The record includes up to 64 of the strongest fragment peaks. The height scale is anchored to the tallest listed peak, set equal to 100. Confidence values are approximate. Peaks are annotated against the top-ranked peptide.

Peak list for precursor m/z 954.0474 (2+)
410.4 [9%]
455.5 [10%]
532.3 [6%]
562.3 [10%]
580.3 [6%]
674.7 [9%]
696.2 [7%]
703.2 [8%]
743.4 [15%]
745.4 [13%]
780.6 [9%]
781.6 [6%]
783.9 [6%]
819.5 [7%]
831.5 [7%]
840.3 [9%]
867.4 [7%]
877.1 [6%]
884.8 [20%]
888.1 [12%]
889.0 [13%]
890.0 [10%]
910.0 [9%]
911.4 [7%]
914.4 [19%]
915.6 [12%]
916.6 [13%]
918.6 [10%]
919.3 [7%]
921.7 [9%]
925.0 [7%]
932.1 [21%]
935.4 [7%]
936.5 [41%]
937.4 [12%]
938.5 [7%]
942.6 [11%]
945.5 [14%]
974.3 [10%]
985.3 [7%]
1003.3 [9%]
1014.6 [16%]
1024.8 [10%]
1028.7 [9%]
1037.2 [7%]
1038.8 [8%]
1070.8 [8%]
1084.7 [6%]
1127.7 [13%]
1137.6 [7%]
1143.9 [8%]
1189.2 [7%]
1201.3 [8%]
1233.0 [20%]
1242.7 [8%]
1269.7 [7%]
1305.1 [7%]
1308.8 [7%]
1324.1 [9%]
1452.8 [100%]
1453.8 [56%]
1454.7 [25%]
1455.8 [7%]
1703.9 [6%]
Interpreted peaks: y7+ at 743.4, y10+ +DLV at 1070.8, y11+ +G at 1127.7, y12+ +D at 1242.7, y14+ +PL at 1452.8, b6+ at 455.5, b9+ +PLD at 780.6, b18+ at 1703.9, b10-H2O+ at 819.5, b9+ isotope at 781.6, y14+ isotope at 1453.8
Possible sequences:
  VGGGALPLDGDLVLVDLVGK | 0.90
Theoretical neutral mass: 1906.0775 Da
Precursor mass error: +1.4 ppm
Explained intensity: 30%
Cleavages seen: 6 of 19
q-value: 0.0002
Taxon: Ceratopteris richardii
Stretches of unproven order: V1-L6, P7-L8, D11-V13, L14-V18, G19-K20

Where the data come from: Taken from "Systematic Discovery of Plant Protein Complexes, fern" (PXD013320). Sample species: Ceratopteris richardii. Recorded for this sample: run type: fraction series; material: frond extract; extract: native extract, size exclusion chromatography. Proteins were digested with trypsin. Run on Orbitrap Fusion. Expect fragment mass errors of up to 0.5 m/z.